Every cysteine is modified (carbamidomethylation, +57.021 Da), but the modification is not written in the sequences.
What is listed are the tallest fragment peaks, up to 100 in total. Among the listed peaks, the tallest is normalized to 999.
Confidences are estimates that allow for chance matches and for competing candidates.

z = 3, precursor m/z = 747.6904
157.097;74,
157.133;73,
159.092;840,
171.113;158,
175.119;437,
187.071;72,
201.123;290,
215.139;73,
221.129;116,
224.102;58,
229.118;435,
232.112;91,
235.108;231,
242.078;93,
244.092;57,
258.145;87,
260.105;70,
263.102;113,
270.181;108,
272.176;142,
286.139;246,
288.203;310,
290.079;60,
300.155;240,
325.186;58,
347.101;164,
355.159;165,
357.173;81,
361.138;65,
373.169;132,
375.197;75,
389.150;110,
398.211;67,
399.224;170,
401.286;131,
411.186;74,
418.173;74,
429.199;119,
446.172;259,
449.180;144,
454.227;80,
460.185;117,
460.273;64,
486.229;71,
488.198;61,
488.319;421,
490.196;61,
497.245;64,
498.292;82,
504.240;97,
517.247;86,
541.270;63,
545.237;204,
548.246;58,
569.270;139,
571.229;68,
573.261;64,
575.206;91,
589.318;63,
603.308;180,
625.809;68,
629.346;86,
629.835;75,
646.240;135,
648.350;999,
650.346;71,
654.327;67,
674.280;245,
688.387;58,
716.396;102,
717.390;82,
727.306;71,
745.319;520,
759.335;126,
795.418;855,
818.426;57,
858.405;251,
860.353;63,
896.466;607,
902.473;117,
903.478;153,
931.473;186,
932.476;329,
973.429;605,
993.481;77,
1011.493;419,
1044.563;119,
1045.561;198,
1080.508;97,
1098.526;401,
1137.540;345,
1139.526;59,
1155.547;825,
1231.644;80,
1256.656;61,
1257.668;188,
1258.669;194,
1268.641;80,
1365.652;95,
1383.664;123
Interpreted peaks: {"y5": 648.350, "y6": 795.418, "y10": 1155.547, "y7": 896.466, "b9": 973.429, "b7": 745.319, "y1": 175.119, "VE internal": 229.118, "y4": 488.319, "y8": 1011.493, "y9": 1098.526, "y10-H2O": 1137.540, "y2": 288.203, "SL internal": 201.123, "b4": 446.172, "b8": 858.405, "b3": 286.139, "b6": 674.280, "VEA internal": 300.155, "b5": 545.237, "IDLG internal": 399.224, "GEC internal": 347.101, "LG internal": 171.113, "y10-H2O++": 569.270, "y3": 401.286, "y12": 1383.664, "EAID internal": 429.199, "CVEA internal": 460.185, "ECV internal": 389.150, "y9-H2O": 1080.508, "y12-H2O": 1365.652, "CV-CO internal": 232.112, "a3": 258.145, "a5": 517.247, "y11": 1268.641, "y8-H2O": 993.481, "b2": 157.097, "a4": 418.173, "GE internal": 187.071, "b7-H2O": 727.306, "CV internal": 260.105, "y11-H2O++": 625.809, "y6++": 398.211, "GSDT internal": 361.138, "y8-H2O++": 497.245, "EC internal": 290.079}
Candidates: {"VGECVEAIDLGSDTFCSLIR": "very strong, 99%"}
PTMs: only the fixed ones | Monoisotopic mass: 2240.0453 Da | Precursor mass error: +1.8 ppm | Matched intensity: 64% | Cleavages seen: 18 of 19 | Source protein: Uncharacterized protein (PSYICH_LOCUS2975, A0A9P0CKX7) | Location: 75-94 | Species: Psylliodes chrysocephalus

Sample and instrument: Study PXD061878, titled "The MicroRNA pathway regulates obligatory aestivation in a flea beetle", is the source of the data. Sample: Psylliodes chrysocephalus. Sample conditions: material: whole body, adult females (pool of 4). Proteins were cut into peptides with trypsin. The fragmentation method was HCD, and the measurements were made on Q Exactive.